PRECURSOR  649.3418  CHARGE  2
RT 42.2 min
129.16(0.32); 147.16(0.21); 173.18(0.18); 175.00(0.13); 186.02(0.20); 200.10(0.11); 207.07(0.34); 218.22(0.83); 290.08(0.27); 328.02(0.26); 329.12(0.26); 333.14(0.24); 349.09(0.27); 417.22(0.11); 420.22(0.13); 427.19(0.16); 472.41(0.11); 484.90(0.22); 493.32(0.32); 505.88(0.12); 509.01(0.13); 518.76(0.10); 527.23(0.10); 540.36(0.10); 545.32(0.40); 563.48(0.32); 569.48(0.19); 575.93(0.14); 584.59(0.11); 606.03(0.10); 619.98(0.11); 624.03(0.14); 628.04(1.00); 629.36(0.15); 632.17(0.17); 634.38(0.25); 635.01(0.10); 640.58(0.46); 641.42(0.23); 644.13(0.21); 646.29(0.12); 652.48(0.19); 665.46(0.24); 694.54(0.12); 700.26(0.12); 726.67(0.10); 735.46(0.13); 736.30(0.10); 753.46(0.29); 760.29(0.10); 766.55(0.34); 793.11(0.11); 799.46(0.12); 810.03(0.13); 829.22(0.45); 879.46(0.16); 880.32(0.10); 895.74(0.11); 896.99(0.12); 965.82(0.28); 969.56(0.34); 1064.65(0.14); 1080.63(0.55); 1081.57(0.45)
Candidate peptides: {"[Carbamyl]-ERPLLTPDDAK": "50%", "none of these": "50%"}
Peak identities: 129.16 = y1-H2O | 147.16 = y1 | 173.18 = b1 | 200.10 = y2-H2O | 218.22 = y2 | 333.14 = y3 | 545.32 = y5 | 563.48 = y10 2+ | 629.36 = y6-NH3 | 634.38 = b5-H2O | 640.58 = p-H2O 2+ | 646.29 = y6 | 652.48 = b5 | 735.46 = b6-H2O | 753.46 = b6 | 969.56 = y9 | 1080.63 = b9 | 1081.57 = b9 isotope

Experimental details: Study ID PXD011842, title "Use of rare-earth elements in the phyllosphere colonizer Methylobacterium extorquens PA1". Source organism: Methylorubrum extorquens PA1. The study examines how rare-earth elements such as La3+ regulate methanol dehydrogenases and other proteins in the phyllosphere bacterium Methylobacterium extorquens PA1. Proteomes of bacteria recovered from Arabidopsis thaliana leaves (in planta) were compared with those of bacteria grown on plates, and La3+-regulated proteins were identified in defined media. Experimental condition: strain: PA1; material: bacterial cells. Digestion was done with trypsin. Setup: Orbitrap Fusion, HCD. Expect fragment mass errors of up to 0.5 m/z.